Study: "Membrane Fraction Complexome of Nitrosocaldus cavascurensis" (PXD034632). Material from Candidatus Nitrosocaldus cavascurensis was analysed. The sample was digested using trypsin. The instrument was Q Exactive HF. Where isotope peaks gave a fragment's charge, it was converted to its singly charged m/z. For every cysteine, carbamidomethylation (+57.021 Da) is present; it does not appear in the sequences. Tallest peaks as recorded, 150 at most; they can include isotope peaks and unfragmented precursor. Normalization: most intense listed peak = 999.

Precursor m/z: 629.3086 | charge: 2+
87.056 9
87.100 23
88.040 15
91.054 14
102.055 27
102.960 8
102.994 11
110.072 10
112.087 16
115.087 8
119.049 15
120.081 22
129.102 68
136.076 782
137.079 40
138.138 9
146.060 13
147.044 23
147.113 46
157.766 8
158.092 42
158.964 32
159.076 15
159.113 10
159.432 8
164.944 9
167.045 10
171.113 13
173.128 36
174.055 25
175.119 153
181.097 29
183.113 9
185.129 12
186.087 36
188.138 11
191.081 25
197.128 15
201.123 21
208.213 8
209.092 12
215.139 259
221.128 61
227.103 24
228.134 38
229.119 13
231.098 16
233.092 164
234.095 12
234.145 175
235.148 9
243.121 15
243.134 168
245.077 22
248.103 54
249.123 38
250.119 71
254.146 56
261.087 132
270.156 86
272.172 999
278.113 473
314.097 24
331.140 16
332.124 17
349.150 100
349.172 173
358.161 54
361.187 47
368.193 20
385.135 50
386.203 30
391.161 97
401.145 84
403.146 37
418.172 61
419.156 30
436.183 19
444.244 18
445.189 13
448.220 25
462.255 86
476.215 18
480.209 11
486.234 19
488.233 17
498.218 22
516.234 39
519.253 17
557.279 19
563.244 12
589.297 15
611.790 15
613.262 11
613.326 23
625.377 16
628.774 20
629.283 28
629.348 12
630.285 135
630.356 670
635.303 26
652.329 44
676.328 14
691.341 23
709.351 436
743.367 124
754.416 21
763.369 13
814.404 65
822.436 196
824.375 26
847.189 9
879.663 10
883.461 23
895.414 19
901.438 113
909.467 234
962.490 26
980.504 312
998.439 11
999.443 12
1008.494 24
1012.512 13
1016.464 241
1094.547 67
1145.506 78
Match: YNASIGW(+3.99)IDSK 90%
Modified residues: oxidation to kynurenine on W7 | Elemental formula: C56H84N14O19 | Calculated mass: 1256.6037 Da | Error: -0.9 ppm | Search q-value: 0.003 | From protein: Peptide/opine/nickel ABC uptake transporter, substrate-binding protein (NCAV_0776, A0A2K5AQR5) | Residues: 639-649 | Protein's organism: Candidatus Nitrosocaldus | Measured neutral mass: 1256.603 Da | Order not shown by the fragments: none
Peak assignments:
m/z 147.11: y1
m/z 234.15: y2
m/z 349.17: y3
m/z 462.26: y4
m/z 652.33: y5
m/z 709.35: y6
m/z 822.44: y7
m/z 980.50: y9
m/z 1094.55: y10
m/z 278.11: b2
m/z 349.15: b3
m/z 436.18: b4
m/z 129.10: y1-H2O
m/z 444.24: y4-H2O
m/z 635.30: y5-NH3
m/z 691.34: y6-H2O
m/z 962.49: y9-H2O
m/z 261.09: b2-NH3
m/z 331.14: b3-H2O
m/z 332.12: b3-NH3
m/z 418.17: b4-H2O
m/z 419.16: b4-NH3
m/z 250.12: a2
m/z 158.09: NA-CO internal
m/z 159.08: AS internal
m/z 171.11: IG internal
m/z 173.13: SI-CO internal
m/z 183.11: SI-H2O internal
m/z 186.09: NA internal
m/z 201.12: SI internal
m/z 229.12: ID internal
m/z 248.10: GW(+3.99) internal
m/z 361.19: IGW(+3.99) internal
m/z 386.20: NASI internal
m/z 448.22: SIGW(+3.99) internal
m/z 476.22: GW(+3.99)ID internal
m/z 87.06: imm N
m/z 88.04: imm D
m/z 136.08: imm Y
m/z 137.08: imm Y M+1
m/z 235.15: y2 M+1